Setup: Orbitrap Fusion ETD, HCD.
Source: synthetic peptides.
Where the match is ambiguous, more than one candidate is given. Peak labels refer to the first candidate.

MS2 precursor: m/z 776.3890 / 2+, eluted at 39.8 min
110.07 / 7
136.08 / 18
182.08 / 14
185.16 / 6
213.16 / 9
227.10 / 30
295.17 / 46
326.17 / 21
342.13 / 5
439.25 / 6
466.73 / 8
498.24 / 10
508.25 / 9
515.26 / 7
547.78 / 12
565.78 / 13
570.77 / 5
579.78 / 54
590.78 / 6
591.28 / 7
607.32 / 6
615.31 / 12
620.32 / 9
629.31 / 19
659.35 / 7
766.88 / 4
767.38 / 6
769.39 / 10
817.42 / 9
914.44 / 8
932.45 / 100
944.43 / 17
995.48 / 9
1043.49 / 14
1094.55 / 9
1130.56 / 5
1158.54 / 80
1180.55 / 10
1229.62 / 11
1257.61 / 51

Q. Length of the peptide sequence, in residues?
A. Its length is 13 residues.

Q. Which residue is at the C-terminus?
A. Tyrosine [Y].

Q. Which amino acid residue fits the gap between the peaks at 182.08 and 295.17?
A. Delta = 113.09; match: leucine or isoleucine (L/I) (residue mass 113.08).

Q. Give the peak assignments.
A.
- y1+ +Y, 182.08
- y2+ +L, 295.17
- b5+, 659.35
- b7+ +GT, 817.42
- b8+ +D, 932.45
- b8++, 466.73
- b9++ +P, 515.26
- b10+ +E, 1158.54
- b10++, 579.78
- b11+ +V, 1257.61
- b11++, 629.31
- b8-H2O+, 914.44
- b10-H2O++, 570.77
- a10+, 1130.56
- a11+, 1229.62
- precursor-H2O++, 767.38
- internal VL-CO, 185.16
- internal VL, 213.16
- internal PE, 227.10
- internal PEV, 326.17
- internal DPE, 342.13
- internal PEVL, 439.25
- immonium Y, 136.08

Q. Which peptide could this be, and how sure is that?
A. YPRLEGTDPEVLY
Chance of being right: 99%
Also possible: none

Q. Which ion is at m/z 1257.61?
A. Peak at m/z 1257.61, assigned b11+: the first 11 residues (YPRLEGTDPEV), charge 1+.

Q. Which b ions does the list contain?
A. b5, b7, b8, b9, b10 and b11.

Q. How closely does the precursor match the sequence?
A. The theoretical value, m/z 776.3881, yields a relative error of +1.1 ppm.